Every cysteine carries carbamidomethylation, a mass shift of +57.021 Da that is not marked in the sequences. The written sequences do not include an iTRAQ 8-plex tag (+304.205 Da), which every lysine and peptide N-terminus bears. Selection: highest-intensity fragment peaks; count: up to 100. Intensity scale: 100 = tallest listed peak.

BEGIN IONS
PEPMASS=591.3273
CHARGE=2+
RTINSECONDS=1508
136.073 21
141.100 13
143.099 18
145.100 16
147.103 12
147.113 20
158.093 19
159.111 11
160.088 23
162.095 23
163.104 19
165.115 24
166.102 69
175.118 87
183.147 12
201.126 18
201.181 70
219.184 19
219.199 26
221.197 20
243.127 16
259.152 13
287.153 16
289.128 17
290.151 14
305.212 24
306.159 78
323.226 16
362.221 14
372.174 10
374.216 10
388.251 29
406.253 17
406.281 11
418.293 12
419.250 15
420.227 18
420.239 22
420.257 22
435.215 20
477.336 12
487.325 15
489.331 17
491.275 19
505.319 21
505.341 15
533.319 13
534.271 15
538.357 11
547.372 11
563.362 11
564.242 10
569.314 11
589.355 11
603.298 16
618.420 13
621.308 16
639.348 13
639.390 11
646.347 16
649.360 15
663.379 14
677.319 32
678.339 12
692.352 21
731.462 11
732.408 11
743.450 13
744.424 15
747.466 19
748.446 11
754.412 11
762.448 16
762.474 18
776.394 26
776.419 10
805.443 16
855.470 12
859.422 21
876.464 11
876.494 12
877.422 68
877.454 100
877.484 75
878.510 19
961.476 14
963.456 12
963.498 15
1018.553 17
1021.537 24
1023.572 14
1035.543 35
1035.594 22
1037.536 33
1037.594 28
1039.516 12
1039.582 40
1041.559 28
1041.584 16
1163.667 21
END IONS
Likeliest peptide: TVLEEMR - 0.99
PTMs: only the fixed ones
Calculated monoisotopic mass: 1180.6429 Da
Precursor error: -2.4 ppm
Cleavages seen: 6 of 6
Taxon: Felis catus
Measured neutral mass: 1180.640 Da
Annotated peaks: y1 = 175.118, y2 = 306.159, y5 = 677.319, y6 = 776.394, cleaved tag = 305.212, b2 = 505.319, b4 = 747.466, y1-17 = 158.093, y2-17 = 289.128, b1 = 406.253, b2-18 = 487.325, b3 = 618.420, a2 = 477.336, b5 = 876.494, y4 = 564.242

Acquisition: The sample is from Felis catus. The protease here was trypsin. Instrument of acquisition: TripleTOF 5600.